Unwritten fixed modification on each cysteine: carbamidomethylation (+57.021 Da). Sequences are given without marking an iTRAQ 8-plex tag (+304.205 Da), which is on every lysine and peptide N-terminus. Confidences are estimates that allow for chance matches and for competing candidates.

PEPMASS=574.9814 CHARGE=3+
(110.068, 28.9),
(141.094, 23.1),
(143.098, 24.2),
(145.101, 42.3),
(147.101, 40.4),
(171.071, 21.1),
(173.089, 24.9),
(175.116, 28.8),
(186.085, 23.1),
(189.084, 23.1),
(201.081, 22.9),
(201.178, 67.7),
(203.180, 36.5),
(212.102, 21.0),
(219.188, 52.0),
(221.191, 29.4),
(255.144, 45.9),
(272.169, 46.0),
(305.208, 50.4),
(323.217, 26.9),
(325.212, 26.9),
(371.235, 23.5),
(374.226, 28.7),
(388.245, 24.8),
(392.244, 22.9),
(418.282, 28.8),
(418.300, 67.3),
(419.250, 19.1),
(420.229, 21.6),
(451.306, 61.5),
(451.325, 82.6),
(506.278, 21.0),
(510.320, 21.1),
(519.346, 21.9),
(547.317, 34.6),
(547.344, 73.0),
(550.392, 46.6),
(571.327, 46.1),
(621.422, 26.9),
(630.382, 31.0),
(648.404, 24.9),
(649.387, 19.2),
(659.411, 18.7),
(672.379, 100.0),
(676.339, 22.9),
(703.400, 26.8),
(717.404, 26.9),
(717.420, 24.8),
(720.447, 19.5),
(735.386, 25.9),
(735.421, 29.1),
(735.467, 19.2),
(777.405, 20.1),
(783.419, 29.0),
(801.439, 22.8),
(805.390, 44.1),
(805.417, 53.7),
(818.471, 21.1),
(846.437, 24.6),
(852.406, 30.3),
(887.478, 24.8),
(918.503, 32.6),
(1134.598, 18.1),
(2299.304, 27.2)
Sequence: LETSTSQTAEVPR, probability 0.99
Theoretical neutral mass: 1721.9102 Da
Precursor mass error: +7.0 ppm
Matched intensity: 30%
Bond coverage: 9 of 12
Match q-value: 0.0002
Measured neutral mass: 1721.922 Da
Residues the ladder does not order: T3-S4, S6-Q7, A9-E10
Matched peaks:
y1: 175.116
y2-NH3: 255.144
y2: 272.169
y3: 371.235
b1: 418.300
a2: 519.346
b2: 547.344
y5: 571.327
b3-H2O: 630.382
y6: 672.379
b4-H2O: 717.404
b4: 735.421
y7-NH3: 783.419
b5-H2O: 818.471
y8: 887.478
b8-H2O: 1134.598

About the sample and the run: Biological source: Arachis hypogaea. The sample: run type: fraction series; material: shell; extract: high-pH reversed-phase peptide fraction; itraq channels: mixed treatment conditions. enzyme=trypsin. Spectra were acquired on TripleTOF 5600.